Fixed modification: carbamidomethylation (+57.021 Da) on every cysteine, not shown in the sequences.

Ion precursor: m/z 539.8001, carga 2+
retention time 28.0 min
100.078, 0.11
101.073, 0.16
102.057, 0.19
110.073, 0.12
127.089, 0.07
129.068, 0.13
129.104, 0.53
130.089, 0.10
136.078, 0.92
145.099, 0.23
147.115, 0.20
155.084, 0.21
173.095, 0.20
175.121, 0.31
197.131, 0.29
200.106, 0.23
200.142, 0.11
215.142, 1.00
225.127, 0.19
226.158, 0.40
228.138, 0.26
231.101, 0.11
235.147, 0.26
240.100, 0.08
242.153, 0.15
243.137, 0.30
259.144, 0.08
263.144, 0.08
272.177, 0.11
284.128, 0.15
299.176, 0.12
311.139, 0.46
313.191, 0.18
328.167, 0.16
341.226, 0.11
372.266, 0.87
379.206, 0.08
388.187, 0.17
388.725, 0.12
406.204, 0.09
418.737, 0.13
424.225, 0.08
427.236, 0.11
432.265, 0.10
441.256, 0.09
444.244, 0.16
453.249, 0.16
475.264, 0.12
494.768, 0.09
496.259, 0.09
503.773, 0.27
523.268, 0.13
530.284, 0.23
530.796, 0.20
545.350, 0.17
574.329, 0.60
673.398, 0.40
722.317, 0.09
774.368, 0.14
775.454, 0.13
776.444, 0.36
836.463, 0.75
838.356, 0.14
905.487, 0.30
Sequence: EIYVSDPKK (firm, 99%)
Modified residues: none | Calculated mass: 1077.5706 Da | Share of listed intensity explained: 50% | Backbone bonds with an ion: 5 of 8 | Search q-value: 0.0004 | From protein: GyrI-like small molecule binding domain-containing protein (CKN69_07550, A0A7Z8CZ32) | Location: 182-190 | Precursor neutral mass: 1077.586 Da
Peak labels:
y1	147.115
y3	372.266
y5	574.329
y6	673.398
y7	836.463
y7^2+	418.737
b2	243.137
b3	406.204
y1-H2O	129.104
y1-NH3	130.089
y4-H2O^2+	235.147
b2-H2O	225.127
b3-H2O	388.187
a1	102.057
a2	215.142
precursor-H2O^2+	530.796
internal PK	226.158
internal YV	263.144
Y immonium	136.078

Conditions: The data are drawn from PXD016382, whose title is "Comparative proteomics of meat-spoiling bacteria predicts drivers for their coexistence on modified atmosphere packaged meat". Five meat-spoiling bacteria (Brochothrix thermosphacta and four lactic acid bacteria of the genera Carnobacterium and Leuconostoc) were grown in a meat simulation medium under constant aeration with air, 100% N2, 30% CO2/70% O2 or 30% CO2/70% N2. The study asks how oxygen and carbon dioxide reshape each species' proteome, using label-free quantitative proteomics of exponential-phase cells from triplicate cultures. Sample conditions: material: bacterial cells; medium: meat simulation medium; time: exponential growth phase. Digestion of the proteins employed trypsin. Recorded with HCD fragmentation (instrument: Q Exactive HF-X).